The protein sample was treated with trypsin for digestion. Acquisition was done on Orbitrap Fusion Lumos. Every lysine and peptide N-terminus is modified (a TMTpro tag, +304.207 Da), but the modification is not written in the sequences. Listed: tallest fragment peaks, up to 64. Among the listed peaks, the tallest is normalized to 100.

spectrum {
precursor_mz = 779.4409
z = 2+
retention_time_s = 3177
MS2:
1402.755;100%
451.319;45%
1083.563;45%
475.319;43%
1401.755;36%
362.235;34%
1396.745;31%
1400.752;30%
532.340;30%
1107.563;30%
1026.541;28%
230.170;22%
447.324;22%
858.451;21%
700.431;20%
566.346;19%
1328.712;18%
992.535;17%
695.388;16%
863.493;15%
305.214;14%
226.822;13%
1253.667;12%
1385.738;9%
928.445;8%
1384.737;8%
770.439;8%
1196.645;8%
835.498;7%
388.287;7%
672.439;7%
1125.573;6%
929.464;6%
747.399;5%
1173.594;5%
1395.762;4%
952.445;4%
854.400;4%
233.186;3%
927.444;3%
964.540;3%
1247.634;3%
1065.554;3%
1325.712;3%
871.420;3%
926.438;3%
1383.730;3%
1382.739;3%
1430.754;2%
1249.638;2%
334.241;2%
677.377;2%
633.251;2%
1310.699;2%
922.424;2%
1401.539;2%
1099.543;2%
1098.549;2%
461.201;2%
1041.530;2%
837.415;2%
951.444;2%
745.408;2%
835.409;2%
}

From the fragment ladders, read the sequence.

Neutral mass 1556.867 Da (precursor m/z 779.4409, 2+).

The y-ion series, read from the C-terminus, with a start of 19.018 (water plus a proton):
y1 451.319: +432.301 = K(+304.21)
y2 566.346: +115.027 = D
y3 695.388: +129.042 = E
y4 858.451: +163.063 = Y
y6 1026.541: +168.090 = perhaps A + P (order unknown)
y7 1083.563: +57.022 = G
y8 1196.645: +113.082 = L/I
Step from the last y ion to MH+: 361.23 = G with the terminal +304.21

Here is the b series, read from the N-terminus and starting from a proton (1.007):
b1 362.235: +361.228 = G with the terminal +304.21
b2 475.319: +113.084 = L/I
b3 532.340: +57.021 = G
b5 700.431: +168.091 = perhaps A + P (order unknown)
b6 863.493: +163.062 = Y
b7 992.535: +129.042 = E
b8 1107.563: +115.028 = D
Remaining mass between the last b ion and MH+ - H2O: 432.30 = K(+304.21)

These singly charged ions give only part of the sequence: GLG<168.091>YEDK. Mass does not tell L from I, so L stands for either.

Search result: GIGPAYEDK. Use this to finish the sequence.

- PA: calculated 168.090, observed 168.091
Its calculated mass is 1556.870 Da, and the precursor gives 1556.867.

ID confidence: 0.99
Ion assignments:
- cleaved tag, 305.214
- a1, 334.241
- b1, 362.235
- a2, 447.324
- y1, 451.319
- PAYE internal, 461.201
- b2, 475.319
- b3, 532.340
- y2, 566.346
- a5, 672.439
- y3-18, 677.377
- y3, 695.388
- b5, 700.431
- p-18(2+), 770.439
- a6, 835.498
- y4, 858.451
- b6, 863.493
- a7, 964.540
- b7, 992.535
- y6, 1026.541
- y7-18, 1065.554
- y7, 1083.563
- b8, 1107.563
- y8, 1196.645